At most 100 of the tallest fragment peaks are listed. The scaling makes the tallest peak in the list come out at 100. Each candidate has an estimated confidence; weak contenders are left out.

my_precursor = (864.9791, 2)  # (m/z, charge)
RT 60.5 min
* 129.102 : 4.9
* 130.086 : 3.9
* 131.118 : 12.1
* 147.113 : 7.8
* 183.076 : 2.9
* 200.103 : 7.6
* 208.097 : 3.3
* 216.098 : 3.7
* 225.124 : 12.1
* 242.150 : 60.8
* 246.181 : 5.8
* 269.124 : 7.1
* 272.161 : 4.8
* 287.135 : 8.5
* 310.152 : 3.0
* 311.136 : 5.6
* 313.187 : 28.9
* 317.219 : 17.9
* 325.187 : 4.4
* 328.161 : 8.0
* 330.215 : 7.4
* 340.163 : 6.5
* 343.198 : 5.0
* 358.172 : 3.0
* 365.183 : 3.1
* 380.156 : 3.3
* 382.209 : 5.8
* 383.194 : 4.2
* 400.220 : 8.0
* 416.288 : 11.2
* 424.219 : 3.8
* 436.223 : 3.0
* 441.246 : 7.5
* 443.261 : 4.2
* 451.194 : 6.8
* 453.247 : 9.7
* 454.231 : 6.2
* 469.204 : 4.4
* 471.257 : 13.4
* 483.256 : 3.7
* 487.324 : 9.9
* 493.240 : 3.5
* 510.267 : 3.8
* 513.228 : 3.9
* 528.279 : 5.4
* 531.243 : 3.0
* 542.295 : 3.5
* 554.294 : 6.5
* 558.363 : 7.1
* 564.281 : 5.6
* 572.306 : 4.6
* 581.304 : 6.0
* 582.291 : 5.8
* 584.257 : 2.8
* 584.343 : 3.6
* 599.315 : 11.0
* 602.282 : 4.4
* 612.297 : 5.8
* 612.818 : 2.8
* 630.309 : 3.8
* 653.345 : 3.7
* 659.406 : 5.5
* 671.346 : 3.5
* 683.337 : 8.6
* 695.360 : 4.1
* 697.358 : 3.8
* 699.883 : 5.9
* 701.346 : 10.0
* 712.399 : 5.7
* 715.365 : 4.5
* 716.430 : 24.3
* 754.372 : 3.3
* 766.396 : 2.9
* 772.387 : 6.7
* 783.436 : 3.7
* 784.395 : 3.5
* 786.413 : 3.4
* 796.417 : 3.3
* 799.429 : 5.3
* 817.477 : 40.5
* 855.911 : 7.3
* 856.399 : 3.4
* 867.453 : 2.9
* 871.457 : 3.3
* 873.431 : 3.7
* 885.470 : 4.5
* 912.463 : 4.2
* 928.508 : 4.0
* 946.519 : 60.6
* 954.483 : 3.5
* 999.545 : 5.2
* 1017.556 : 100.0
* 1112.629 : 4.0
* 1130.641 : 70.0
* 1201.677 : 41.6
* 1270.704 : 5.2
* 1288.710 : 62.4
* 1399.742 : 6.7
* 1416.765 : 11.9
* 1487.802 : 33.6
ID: LQAQSALAETGTAAVAVK (confident)
Matched intensity: 75% | Backbone bonds with an ion: 16 of 17 | Species: Pisum sativum | Neutral mass: 1727.944 Da | Residues the ladder does not order: L1-Q2
Peak assignments: 147.113 is y1, 246.181 is y2, 317.219 is y3, 416.288 is y4, 487.324 is y5, 558.363 is y6, 659.406 is y7, 716.430 is y8, 817.477 is y9, 946.519 is y10, 1017.556 is y11, 1130.641 is y12, 1201.677 is y13, 1288.710 is y14, 1416.765 is y15, 1487.802 is y16, 242.150 is b2, 313.187 is b3, 441.246 is b4, 528.279 is b5, 599.315 is b6, 712.399 is b7, 783.436 is b8, 129.102 is y1-H2O, 130.086 is y1-NH3, 928.508 is y10-H2O, 999.545 is y11-H2O, 1112.629 is y12-H2O, 1270.704 is y14-H2O, 1399.742 is y15-NH3, 699.883 is y15-H2O^2, 799.429 is y17-H2O^2, 225.124 is b2-NH3, 424.219 is b4-NH3, 510.267 is b5-H2O, 581.304 is b6-H2O, 582.291 is b6-NH3, 200.103 is internal QA, 216.098 is internal QS, 269.124 is internal AQS-H2O, 272.161 is internal SAL, 287.135 is internal AQS, 328.161 is internal QAQ, 343.198 is internal SALA, 358.172 is internal AQSA, 400.220 is internal QSAL

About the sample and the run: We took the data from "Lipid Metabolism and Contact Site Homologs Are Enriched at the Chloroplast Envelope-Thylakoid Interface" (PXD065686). The sample was taken from Lathyrus oleraceus. The digest was prepared with trypsin. Data were collected on Orbitrap Eclipse.